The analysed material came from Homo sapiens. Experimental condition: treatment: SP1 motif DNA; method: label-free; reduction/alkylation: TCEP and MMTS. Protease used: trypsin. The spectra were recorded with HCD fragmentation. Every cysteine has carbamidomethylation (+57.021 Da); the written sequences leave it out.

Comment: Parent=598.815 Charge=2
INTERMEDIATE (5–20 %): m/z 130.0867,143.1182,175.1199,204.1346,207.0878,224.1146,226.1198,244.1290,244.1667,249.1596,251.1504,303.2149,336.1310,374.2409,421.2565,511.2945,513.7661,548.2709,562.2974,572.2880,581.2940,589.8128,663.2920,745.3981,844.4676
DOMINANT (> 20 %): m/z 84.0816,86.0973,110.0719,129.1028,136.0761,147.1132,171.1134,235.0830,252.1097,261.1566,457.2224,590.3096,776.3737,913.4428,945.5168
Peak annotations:
- imm. K-NH3, 84.0816
- imm. L/I, 86.0973
- imm. H, 110.0719
- y1-H2O, 129.1028
- y1-NH3, 130.0867
- y1, 147.1132
- a2, 224.1146
- b2-NH3, 235.0830
- y2-NH3, 244.1290
- HL internal, 251.1504
- b2, 252.1097
- y2, 261.1566
- b3-NH3, 336.1310
- y3, 374.2409
- y4, 511.2945
- precursor-H2O²⁺, 589.8128
- y6, 745.3981
- y7, 844.4676
- y8, 945.5168
Call: NHTVSFHLNK (very strong)
Modified residues: none
Formula: C53H81N17O15
Share of listed intensity explained: 65%
Cleavages seen: 7 of 9
Species: Homo sapiens
Residues the ladder does not order: N1-H2, S5-F6